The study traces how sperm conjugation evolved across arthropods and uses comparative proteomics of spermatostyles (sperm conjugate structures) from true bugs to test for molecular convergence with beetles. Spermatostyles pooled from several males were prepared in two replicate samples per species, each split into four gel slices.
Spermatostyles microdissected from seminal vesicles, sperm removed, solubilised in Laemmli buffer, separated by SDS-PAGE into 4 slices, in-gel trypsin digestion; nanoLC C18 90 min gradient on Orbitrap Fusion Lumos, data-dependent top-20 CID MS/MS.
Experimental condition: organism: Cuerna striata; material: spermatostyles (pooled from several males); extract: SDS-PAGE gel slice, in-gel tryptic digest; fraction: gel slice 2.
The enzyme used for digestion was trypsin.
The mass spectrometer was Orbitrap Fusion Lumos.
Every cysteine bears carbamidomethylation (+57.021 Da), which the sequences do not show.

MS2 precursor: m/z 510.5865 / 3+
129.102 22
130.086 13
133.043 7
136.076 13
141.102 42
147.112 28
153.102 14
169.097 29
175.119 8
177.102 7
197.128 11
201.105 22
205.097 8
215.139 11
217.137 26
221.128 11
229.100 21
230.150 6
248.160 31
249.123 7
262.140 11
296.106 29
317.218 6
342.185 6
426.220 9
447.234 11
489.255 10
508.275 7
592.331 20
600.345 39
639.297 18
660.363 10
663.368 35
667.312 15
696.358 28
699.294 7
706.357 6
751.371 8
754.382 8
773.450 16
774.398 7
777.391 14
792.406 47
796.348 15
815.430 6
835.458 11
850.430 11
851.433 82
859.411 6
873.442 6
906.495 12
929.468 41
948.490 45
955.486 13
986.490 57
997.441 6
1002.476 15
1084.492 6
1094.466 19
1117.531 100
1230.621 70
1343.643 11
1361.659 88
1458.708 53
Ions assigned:
| m/z | ion |
|---|---|
| 129.102 | y1-H2O |
| 130.086 | y1-NH3 |
| 141.102 | a2 |
| 147.112 | y1 |
| 169.097 | b2 |
| 201.105 | PM-CO internal |
| 229.100 | PM internal |
| 230.150 | y2-H2O |
| 248.160 | y2 |
| 342.185 | PMI internal |
| 592.331 | y6 |
| 663.368 | y7 |
| 774.398 | y8-H2O |
| 792.406 | y8 |
| 929.468 | y9 |
| 986.490 | y10 |
| 1117.531 | y11 |
| 1230.621 | y12 |
| 1343.643 | y13-H2O |
| 1361.659 | y13 |
| 1458.708 | y14 |
Proposed sequence: APMIMGHEASGTVTK 0.99
PTMs: none; Molecular formula: C64H108N18O21S2; Calculated mass: 1528.7378 Da; Mass error: -0.1 ppm; Backbone bonds with an ion: 11 of 14; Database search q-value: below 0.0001; Residues the ladder does not order: S10-V13